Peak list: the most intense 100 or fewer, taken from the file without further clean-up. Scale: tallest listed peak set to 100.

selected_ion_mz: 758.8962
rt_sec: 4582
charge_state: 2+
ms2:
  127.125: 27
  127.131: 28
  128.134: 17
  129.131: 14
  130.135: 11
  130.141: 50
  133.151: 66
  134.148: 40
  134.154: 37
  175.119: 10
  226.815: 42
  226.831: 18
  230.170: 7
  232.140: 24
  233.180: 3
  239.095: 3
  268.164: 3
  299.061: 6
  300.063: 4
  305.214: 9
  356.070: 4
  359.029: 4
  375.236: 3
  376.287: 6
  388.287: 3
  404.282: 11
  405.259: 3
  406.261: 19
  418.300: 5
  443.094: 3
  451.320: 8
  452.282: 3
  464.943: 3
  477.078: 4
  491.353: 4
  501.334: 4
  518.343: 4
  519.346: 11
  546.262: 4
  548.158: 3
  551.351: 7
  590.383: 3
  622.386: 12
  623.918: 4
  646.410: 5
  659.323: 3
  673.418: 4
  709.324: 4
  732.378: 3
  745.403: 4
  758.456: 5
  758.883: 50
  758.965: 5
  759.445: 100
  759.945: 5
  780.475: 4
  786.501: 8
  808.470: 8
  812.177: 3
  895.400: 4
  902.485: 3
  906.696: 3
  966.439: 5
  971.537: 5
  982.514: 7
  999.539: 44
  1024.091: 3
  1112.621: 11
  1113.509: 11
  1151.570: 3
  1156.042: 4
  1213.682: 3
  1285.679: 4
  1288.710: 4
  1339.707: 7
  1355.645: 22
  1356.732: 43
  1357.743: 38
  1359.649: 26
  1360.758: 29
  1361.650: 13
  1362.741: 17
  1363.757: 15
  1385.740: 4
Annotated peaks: 127.13: tag reporter, 127.13: tag reporter, 128.13: tag reporter, 129.13: tag reporter, 130.14: tag reporter, 130.14: tag reporter, 133.15: tag reporter, 134.15: tag reporter, 134.15: tag reporter, 175.12: y1, 232.14: y2, 305.21: tag ion, 376.29: a1, 404.28: b1, 546.26: y5, 551.35: b2, 622.39: b3, 709.32: y6, 780.48: a4, 808.47: b4, 895.40: y7, 966.44: y8, 971.54: b5, 1113.51: y9
Likeliest peptide: [+304.2071]-VFAWYQADGR
P(correct): 99%
Modifications: a TMTpro tag on the N-terminus
Molecular formula: C65[13C]7H102N16[15N]2O18
Error: -1.1 ppm
Bonds covered: 7 of 9
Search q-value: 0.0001
Residues the ladder does not order: Q6-D8
Looks chimeric with: [+304.2071]-TIPGLIANMQR, 2+, precursor 759.44. Ions: 519.35: b2, 673.42: b4, 732.38: y6, 786.50: b5, 902.49: y8, 999.54: y9, 1112.62: y10

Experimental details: For digestion, trypsin was used. Data were collected on Orbitrap Fusion Lumos.